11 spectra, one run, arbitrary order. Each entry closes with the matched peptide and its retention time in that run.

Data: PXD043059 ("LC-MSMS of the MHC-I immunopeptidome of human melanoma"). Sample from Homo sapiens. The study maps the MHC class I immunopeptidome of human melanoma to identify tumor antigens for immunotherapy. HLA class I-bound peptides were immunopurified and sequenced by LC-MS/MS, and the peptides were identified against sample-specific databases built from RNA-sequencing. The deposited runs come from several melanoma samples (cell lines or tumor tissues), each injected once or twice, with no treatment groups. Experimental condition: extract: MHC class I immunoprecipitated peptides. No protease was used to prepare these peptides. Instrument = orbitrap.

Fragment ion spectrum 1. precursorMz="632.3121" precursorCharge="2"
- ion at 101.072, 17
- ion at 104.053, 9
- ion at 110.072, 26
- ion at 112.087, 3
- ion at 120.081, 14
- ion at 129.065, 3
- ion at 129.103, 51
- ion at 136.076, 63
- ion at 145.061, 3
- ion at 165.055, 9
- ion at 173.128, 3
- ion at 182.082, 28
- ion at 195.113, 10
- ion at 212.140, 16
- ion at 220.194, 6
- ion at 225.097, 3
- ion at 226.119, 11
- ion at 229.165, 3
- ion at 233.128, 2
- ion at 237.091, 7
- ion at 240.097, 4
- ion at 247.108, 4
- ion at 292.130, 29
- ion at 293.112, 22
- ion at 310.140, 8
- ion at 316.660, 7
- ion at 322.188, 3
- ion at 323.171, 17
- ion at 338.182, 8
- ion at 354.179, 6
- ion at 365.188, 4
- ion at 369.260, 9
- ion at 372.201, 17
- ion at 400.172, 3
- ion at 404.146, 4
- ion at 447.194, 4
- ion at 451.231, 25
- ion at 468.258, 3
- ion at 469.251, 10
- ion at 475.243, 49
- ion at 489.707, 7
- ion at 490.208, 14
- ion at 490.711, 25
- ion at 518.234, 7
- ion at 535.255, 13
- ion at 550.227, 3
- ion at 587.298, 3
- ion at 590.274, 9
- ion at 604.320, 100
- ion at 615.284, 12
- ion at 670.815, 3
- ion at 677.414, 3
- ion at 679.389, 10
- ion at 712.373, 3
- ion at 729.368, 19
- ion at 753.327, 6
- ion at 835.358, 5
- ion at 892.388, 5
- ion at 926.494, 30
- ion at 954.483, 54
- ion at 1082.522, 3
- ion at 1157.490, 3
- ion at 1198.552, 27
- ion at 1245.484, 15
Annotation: {"y1": 182.082, "y2": 310.140, "y4": 535.255, "b3": 372.201, "b4": 469.251, "b5^2": 316.660, "b6": 729.368, "b6^2": 365.188, "b8": 954.483, "b9": 1082.522, "y2-H2O": 292.130, "y2-NH3": 293.112, "y4-NH3": 518.234, "b5-NH3": 615.284, "internal-PPQ": 323.171, "internal-PQQ": 354.179, "internal-PPQQ": 451.231, "Imm-Q": 101.072, "Imm-R-NH3": 112.087, "Imm-Y": 136.076}
Peptide call: RTNPYPPQQY (confident)
tR = 43.0 min

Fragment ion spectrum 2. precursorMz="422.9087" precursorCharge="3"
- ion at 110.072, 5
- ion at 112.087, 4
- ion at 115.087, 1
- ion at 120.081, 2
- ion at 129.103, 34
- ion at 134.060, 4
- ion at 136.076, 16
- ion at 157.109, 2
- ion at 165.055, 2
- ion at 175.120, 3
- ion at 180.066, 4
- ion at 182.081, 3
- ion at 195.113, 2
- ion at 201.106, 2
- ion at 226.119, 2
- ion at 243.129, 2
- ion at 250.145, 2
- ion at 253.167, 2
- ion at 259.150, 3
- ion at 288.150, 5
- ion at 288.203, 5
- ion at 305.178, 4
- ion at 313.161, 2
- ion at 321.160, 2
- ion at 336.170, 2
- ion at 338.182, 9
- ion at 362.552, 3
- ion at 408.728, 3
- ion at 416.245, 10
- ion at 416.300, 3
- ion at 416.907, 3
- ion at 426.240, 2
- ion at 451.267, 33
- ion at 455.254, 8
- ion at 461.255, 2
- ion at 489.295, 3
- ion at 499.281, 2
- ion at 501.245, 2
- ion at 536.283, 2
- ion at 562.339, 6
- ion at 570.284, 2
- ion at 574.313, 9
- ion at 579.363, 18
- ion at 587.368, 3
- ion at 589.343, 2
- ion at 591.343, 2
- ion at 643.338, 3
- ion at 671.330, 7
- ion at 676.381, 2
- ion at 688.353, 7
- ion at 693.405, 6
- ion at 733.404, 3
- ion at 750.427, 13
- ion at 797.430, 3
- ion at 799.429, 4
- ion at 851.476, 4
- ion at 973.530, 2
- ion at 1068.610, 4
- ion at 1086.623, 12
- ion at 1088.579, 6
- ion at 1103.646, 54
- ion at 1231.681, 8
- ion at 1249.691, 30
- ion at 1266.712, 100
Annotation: {"y1": 182.081, "y2": 338.182, "y3": 451.267, "y4": 579.363, "y5": 693.405, "y6": 750.427, "y7": 851.476, "y7^2": 426.240, "b2": 288.150, "b3": 416.245, "b4^2": 259.150, "b5": 574.313, "b6": 688.353, "b7^2": 408.728, "y2-NH3": 321.160, "y4-NH3": 562.339, "y5-NH3": 676.381, "y6-NH3": 733.404, "b4-H2O": 499.281, "b4-H2O^2": 250.145, "b6-NH3": 671.330, "b6-NH3^2": 336.170, "b7-NH3": 799.429, "b9-NH3": 1068.610, "parent-H2O^3": 416.907, "parent": 1266.712, "Imm-R-NH3": 112.087, "Imm-Y": 136.076}
Peptide call: RMKTGNKIRY (confident)
tR = 19.6 min

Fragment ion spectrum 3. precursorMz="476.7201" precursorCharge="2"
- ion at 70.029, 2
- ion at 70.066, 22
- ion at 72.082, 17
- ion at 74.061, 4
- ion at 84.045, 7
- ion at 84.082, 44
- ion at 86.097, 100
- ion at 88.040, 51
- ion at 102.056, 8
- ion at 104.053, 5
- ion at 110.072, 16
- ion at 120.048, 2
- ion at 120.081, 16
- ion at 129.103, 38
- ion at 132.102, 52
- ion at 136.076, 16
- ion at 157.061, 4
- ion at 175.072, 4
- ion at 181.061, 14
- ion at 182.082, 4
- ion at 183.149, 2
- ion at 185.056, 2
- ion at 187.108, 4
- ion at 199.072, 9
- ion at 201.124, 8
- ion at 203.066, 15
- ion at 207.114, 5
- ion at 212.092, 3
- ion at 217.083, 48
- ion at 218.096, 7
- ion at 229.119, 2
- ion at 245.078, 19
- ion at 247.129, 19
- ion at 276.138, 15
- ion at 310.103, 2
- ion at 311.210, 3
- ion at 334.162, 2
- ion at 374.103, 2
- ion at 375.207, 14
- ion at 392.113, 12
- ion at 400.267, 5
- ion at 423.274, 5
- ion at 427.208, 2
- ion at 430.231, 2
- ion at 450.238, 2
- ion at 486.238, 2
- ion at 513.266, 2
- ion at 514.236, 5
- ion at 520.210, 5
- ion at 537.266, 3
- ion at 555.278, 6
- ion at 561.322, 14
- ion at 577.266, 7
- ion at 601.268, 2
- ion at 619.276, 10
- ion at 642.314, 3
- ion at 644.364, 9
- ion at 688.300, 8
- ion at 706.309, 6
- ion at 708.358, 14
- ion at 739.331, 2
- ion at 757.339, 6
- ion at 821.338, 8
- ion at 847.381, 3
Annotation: {"y1": 132.102, "y2": 247.129, "y3": 334.162, "y5": 561.322, "y6": 708.358, "b2": 245.078, "b3": 392.113, "b4": 520.210, "b5": 619.276, "b6": 706.309, "b7": 821.338, "y2-H2O": 229.119, "y6-CH4SO": 644.364, "b3-H2O": 374.103, "b5-CH4SO": 555.278, "b5-H2O": 601.268, "b6-CH4SO": 642.314, "b6-H2O": 688.300, "b7-CH4SO": 757.339, "a1": 88.040, "a2": 217.083, "internal-SD-CO": 175.072, "internal-SD-H2O": 185.056, "internal-VS": 187.108, "internal-SD": 203.066, "internal-M[Oxidation]K": 276.138, "internal-M[Oxidation]KV": 375.207, "internal-KVSD": 430.231, "Imm-V": 72.082, "Imm-E-H2O": 84.045, "Imm-K-NH3": 84.082, "Imm-L/I": 86.097, "Imm-E": 102.056, "Imm-M": 104.053}
Peptide call: DEM[Oxidation]KVSDL (confident)
tR = 39.9 min

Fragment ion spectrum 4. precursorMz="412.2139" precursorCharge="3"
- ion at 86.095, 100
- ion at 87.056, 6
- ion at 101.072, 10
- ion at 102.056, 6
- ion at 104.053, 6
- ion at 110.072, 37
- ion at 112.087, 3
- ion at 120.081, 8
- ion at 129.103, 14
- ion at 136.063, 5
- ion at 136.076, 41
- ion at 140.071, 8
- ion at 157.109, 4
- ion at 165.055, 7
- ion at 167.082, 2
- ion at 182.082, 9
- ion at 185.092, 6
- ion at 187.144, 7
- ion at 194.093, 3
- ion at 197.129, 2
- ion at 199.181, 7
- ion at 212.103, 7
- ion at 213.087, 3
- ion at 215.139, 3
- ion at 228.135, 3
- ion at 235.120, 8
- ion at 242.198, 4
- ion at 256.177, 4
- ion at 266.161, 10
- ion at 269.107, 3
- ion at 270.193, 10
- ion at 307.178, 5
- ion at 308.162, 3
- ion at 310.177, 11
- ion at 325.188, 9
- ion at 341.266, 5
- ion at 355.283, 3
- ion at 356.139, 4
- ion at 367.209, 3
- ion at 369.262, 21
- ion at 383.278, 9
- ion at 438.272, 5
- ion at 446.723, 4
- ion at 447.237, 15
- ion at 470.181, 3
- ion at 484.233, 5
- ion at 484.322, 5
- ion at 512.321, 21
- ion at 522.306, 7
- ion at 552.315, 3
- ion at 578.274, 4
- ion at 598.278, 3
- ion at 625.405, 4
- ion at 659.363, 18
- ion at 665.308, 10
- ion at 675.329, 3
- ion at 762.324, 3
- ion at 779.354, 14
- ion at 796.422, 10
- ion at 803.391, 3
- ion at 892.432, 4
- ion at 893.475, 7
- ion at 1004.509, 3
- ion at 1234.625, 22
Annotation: {"y1": 182.082, "y2": 310.177, "y3": 447.237, "y4": 578.274, "y5": 665.308, "y6": 779.354, "y7": 892.432, "y7^2": 446.723, "y6-NH3": 762.324, "b2-H2O": 212.103, "b2-NH3": 213.087, "b3-H2O": 325.188, "b4-H2O": 438.272, "b5-H2O": 552.315, "a1": 101.072, "parent": 1234.625, "internal-TI-CO": 187.144, "internal-TI-H2O": 197.129, "internal-TI": 215.139, "internal-LN": 228.135, "internal-HK": 266.161, "internal-MH": 269.107, "internal-SMH": 356.139, "internal-NSMH": 470.181, "internal-SMHK": 484.233, "Imm-L/I": 86.095, "Imm-N": 87.056, "Imm-M": 104.053, "Imm-H": 110.072, "Imm-Y": 136.076}
Peptide call: QTILNSMHKY (confident)
tR = 50.2 min

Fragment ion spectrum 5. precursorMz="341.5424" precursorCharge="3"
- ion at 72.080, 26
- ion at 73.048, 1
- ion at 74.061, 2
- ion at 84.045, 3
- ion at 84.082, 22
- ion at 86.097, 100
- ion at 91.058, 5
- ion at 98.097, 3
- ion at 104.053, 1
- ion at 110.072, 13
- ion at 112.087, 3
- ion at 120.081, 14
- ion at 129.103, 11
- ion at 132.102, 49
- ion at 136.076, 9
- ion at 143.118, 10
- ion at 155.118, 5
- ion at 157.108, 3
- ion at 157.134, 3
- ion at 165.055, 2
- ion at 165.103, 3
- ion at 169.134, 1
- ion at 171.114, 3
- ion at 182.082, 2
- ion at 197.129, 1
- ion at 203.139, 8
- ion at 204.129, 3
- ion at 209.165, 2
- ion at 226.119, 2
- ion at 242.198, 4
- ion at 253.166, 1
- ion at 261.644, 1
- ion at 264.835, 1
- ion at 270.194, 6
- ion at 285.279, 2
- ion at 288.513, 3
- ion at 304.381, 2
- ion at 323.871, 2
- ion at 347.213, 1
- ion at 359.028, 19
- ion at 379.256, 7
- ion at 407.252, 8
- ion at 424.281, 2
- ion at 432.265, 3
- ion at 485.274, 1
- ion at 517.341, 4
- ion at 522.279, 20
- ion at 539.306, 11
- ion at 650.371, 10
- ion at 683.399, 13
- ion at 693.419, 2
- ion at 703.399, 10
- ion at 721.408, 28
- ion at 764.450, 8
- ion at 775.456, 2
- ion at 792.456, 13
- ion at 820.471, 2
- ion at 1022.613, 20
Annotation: {"y1": 132.102, "y2": 203.139, "b2": 270.194, "b3": 407.252, "b3^2": 204.129, "b4": 522.279, "b4^2": 261.644, "b5": 650.371, "b6": 721.408, "b7": 820.471, "b2-NH3": 253.166, "b6-H2O": 703.399, "a2": 242.198, "a3": 379.256, "a6": 693.419, "parent": 1022.613, "internal-AV-CO": 143.118, "internal-AV": 171.114, "Imm-V": 72.080, "Imm-K-NH3": 84.082, "Imm-L/I": 86.097, "Imm-H": 110.072, "Imm-R-NH3": 112.087}
Peptide call: RIHDKAVAL (confident)
tR = 31.1 min

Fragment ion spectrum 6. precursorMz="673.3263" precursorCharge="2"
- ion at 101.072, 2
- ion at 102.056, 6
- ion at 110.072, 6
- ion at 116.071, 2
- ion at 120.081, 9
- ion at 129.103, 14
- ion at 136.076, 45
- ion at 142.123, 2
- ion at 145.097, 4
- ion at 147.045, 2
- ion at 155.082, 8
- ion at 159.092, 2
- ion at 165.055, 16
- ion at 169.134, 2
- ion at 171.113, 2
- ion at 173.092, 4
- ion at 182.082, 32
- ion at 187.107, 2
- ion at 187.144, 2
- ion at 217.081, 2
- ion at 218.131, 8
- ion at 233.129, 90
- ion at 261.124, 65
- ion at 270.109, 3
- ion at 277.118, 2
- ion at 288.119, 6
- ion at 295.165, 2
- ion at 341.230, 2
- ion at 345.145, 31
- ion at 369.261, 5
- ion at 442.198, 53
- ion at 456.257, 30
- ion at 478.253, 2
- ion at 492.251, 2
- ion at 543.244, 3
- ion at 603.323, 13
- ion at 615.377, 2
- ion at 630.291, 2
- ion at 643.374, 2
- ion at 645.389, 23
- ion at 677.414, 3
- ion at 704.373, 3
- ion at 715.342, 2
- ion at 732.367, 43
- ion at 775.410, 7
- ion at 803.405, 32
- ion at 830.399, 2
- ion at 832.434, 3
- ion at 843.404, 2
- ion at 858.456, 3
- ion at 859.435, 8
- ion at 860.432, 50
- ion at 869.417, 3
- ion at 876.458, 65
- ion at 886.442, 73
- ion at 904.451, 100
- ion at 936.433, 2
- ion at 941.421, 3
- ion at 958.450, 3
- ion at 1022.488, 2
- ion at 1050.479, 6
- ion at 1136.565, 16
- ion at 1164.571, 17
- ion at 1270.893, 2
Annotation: {"y1": 182.082, "y2": 345.145, "y3": 442.198, "y4": 543.244, "b3": 341.230, "b4": 456.257, "b5": 603.323, "b6": 732.367, "b7": 803.405, "b8": 904.451, "b10": 1164.571, "b6-NH3": 715.342, "b8-H2O": 886.442, "b9-H2O^2": 492.251, "a6": 704.373, "a7": 775.410, "a8": 876.458, "internal-AT-CO": 145.097, "internal-AT-H2O": 155.082, "internal-AT": 173.092, "internal-PY-CO": 233.129, "internal-PY": 261.124, "internal-FE": 277.118, "Imm-E": 102.056, "Imm-F": 120.081, "Imm-Y": 136.076}
Peptide call: RALDFEATPYY (confident)
tR = 75.1 min

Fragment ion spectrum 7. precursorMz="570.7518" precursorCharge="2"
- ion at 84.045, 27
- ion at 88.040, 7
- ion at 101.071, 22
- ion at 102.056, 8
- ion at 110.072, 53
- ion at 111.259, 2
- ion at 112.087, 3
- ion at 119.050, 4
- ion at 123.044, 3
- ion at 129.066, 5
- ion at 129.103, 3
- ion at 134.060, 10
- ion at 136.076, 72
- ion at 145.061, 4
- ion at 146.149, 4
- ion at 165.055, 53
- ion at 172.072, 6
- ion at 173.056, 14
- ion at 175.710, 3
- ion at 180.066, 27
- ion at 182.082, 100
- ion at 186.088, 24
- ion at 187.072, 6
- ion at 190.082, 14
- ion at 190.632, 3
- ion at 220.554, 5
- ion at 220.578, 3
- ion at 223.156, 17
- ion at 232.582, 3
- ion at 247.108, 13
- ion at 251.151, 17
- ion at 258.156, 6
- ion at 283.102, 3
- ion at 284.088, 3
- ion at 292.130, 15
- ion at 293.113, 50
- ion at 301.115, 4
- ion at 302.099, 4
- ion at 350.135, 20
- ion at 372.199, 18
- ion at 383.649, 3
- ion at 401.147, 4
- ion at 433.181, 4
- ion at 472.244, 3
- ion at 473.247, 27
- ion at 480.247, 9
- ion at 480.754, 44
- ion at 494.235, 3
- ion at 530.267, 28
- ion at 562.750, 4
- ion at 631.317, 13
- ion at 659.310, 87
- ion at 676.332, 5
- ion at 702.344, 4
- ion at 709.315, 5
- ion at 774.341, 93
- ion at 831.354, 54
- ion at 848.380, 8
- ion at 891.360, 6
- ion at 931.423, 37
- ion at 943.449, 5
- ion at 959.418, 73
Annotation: {"y1": 182.082, "b2": 258.156, "b3": 372.199, "b4": 473.247, "b5": 530.267, "b6": 659.310, "b7": 774.341, "b8": 831.354, "b9": 959.418, "y2-H2O": 292.130, "y2-NH3": 293.113, "y3-NH3": 350.135, "a6": 631.317, "a9": 931.423, "internal-DG-CO": 145.061, "internal-DG": 173.056, "internal-GQ": 186.088, "internal-GE": 187.072, "internal-GED-H2O": 284.088, "internal-DGQ": 301.115, "internal-GED": 302.099, "Imm-E-H2O": 84.045, "Imm-D": 88.040, "Imm-Q": 101.071, "Imm-E": 102.056, "Imm-R-NH3": 112.087, "Imm-Y": 136.076}
Peptide call: RTNTGEDGQY (confident)
tR = 21.0 min

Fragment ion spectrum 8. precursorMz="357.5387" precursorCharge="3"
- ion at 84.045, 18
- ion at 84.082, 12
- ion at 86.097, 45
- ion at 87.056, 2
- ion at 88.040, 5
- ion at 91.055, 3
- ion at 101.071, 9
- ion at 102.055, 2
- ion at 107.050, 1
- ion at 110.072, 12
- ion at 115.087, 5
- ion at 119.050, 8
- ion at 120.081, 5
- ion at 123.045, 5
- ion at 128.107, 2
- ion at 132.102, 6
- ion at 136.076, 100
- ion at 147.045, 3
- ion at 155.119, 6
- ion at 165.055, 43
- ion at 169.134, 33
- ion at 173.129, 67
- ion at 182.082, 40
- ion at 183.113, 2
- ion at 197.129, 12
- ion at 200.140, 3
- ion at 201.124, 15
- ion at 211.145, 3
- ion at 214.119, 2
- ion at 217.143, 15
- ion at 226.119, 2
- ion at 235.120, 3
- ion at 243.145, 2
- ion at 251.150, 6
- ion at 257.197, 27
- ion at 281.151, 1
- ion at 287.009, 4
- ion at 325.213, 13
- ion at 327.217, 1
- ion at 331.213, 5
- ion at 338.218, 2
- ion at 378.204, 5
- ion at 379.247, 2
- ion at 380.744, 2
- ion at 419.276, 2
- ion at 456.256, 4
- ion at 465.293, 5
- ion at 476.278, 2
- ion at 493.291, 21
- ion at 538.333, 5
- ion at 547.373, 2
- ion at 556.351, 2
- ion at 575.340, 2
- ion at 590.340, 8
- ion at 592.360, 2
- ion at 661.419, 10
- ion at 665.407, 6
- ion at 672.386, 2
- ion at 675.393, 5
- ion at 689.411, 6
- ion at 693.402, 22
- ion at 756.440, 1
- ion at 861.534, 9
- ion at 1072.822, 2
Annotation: {"y1": 182.082, "y2": 281.151, "y3": 378.204, "y6": 756.440, "b2": 201.124, "b5": 556.351, "b6": 693.402, "b2-H2O": 183.113, "b5-H2O": 538.333, "b6-H2O": 675.393, "a2": 173.129, "a6": 665.407, "internal-PV-CO": 169.134, "internal-PV": 197.129, "internal-VN": 214.119, "internal-HP": 235.120, "internal-NK": 243.145, "internal-LH": 251.150, "internal-KLH": 379.247, "internal-NKLH": 493.291, "Imm-K-NH3": 84.082, "Imm-L/I": 86.097, "Imm-N": 87.056, "Imm-H": 110.072, "Imm-Y": 136.076}
Peptide call: TVNKLHPVY (confident)
tR = 40.9 min

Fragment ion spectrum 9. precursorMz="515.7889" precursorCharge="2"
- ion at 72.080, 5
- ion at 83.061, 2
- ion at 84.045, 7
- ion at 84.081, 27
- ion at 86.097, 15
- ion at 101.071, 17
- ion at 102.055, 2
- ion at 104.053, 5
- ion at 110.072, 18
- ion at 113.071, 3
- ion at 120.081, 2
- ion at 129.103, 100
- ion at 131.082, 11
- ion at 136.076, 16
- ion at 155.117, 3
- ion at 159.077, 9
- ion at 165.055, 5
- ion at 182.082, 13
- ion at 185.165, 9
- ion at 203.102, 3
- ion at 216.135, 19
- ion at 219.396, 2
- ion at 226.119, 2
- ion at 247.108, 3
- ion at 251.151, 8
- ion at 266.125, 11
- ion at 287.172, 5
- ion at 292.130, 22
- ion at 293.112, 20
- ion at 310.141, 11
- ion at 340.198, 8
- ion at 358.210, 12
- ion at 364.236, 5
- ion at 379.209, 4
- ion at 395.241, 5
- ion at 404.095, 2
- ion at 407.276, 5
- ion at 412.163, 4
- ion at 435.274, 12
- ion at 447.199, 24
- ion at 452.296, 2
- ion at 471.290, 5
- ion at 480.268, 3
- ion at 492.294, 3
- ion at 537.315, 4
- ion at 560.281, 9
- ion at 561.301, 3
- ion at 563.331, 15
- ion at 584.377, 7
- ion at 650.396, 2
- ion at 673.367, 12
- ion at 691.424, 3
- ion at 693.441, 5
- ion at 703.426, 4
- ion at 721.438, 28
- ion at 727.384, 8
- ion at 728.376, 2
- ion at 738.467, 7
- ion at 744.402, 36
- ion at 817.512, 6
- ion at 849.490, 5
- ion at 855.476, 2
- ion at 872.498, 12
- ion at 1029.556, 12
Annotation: {"y1": 182.082, "y2": 310.141, "y3": 447.199, "y4": 560.281, "y5": 673.367, "y6": 744.402, "y7": 872.498, "y8^2": 480.268, "b2": 159.077, "b3": 287.172, "b4": 358.210, "b5": 471.290, "b6": 584.377, "b7": 721.438, "b8": 849.490, "y2-H2O": 292.130, "y2-NH3": 293.112, "y6-NH3": 727.384, "y7-NH3": 855.476, "b4-H2O": 340.198, "b7-H2O": 703.426, "a2": 131.082, "a7": 693.441, "internal-SK": 216.135, "internal-LH": 251.151, "internal-HQ": 266.125, "internal-LLH": 364.236, "internal-LHQ": 379.209, "internal-ALLH": 435.274, "internal-LLHQ": 492.294, "Imm-Q-NH3": 84.045, "Imm-K-NH3": 84.081, "Imm-L/I": 86.097, "Imm-Q": 101.071, "Imm-H": 110.072, "Imm-Y": 136.076}
Peptide call: ASKALLHQY (confident)
tR = 36.8 min

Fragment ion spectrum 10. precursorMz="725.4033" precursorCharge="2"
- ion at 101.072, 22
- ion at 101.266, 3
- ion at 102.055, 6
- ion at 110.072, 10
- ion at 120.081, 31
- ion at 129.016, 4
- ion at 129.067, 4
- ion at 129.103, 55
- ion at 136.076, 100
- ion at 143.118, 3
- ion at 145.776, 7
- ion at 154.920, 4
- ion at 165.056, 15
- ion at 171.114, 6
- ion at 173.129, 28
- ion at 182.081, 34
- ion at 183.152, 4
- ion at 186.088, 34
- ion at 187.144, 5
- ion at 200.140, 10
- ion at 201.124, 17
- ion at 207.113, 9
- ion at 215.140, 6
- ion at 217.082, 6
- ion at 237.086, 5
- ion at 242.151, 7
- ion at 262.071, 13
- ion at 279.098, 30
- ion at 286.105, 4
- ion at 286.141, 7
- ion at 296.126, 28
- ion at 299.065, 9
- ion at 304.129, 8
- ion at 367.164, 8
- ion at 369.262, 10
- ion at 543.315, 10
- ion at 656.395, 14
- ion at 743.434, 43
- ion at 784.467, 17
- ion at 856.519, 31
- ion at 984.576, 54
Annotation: {"y1": 182.081, "y2": 296.126, "y3": 367.164, "b2": 201.124, "b7": 743.434, "b8": 856.519, "b9": 984.576, "y2-NH3": 279.098, "a2": 173.129, "internal-VA-CO": 143.118, "internal-VA": 171.114, "internal-AN": 186.088, "internal-LQ": 242.151, "Imm-Q": 101.072, "Imm-E": 102.055, "Imm-Y": 136.076}
Peptide call: TVKTAELLQVANY (confident)
tR = 78.4 min

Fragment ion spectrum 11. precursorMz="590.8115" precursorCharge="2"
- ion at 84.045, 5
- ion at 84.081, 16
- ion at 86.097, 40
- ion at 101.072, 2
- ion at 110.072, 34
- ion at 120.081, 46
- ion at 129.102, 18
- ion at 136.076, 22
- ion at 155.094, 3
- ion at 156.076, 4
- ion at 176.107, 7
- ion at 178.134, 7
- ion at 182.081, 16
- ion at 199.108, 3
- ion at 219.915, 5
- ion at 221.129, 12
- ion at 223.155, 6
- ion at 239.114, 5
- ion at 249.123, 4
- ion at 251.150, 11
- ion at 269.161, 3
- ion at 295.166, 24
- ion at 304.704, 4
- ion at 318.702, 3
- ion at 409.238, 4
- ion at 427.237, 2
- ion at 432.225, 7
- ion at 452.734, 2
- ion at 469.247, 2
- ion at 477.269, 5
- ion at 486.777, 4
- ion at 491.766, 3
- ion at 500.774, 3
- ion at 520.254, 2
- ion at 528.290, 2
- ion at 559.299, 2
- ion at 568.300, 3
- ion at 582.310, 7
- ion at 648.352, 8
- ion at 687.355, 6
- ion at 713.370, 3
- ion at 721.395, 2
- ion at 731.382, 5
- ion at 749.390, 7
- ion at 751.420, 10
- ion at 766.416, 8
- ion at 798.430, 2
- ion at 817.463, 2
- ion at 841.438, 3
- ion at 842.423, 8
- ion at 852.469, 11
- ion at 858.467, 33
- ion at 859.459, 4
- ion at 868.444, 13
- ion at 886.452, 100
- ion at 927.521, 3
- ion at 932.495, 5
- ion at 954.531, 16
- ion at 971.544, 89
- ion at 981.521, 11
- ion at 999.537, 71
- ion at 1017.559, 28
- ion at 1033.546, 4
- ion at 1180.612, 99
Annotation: {"y1": 182.081, "y2": 295.166, "y3": 432.225, "y6": 817.463, "y6^2": 409.238, "y7": 932.495, "y8": 1033.546, "b2": 249.123, "b4": 520.254, "b5": 648.352, "b6": 749.390, "b7": 886.452, "b8": 999.537, "b6-H2O": 731.382, "b7-H2O": 868.444, "b8-H2O": 981.521, "b8-NH3^2": 491.766, "a2": 221.129, "a8": 971.544, "parent": 1180.612, "internal-HL-CO": 223.155, "internal-TH": 239.114, "internal-HL": 251.150, "Imm-K-NH3": 84.081, "Imm-L/I": 86.097, "Imm-H": 110.072, "Imm-F": 120.081, "Imm-Y": 136.076}
Peptide call: FTDRKTHLY (confident)
tR = 31.0 min